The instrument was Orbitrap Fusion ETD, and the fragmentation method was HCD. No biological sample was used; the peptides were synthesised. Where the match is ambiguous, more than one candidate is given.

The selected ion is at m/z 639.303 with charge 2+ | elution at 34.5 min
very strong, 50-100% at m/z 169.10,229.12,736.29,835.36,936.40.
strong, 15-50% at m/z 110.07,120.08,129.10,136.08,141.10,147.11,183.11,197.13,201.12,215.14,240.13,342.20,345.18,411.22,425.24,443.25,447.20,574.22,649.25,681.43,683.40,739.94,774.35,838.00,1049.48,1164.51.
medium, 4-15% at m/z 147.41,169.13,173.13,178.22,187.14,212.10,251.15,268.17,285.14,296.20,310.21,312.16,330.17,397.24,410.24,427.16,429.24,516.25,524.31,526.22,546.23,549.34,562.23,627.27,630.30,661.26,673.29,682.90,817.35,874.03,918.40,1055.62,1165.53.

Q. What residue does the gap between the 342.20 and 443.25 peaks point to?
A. For a gap of 101.05, the match is threonine (T), with residue mass 101.05.

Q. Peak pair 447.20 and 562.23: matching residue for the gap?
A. The step is 115.03; aspartate (D) has residue mass 115.03 and matches it.

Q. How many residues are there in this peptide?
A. It contains 12 residues.

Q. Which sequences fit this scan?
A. IDLTVSSDHFSG (99%)

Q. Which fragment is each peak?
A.
110.07	H immonium
120.08	F immonium
187.14	internal LT-CO
197.13	internal LT-H2O
201.12	a2
215.14	internal LT
229.12	b2
285.14	internal HF
312.16	internal DLT-H2O
330.17	internal DLT
342.20	b3
425.24	b4-H2O
427.16	internal SSDH
429.24	internal DLTV
443.25	b4
447.20	y4
524.31	b5-H2O
562.23	y5
630.30	precursor-H2O++
649.25	y6
736.29	y7
817.35	y8-H2O
835.36	y8
918.40	y9-H2O
936.40	y9
1049.48	y10
1164.51	y11
1165.53	y11 13C

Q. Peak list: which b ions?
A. b2, b3 and b4.

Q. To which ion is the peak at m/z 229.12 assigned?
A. Identity of m/z 229.12: b2 - the first 2 residues (ID), charge 1+.

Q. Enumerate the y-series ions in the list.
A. y4, y5, y6, y7, y8, y9, y10 and y11.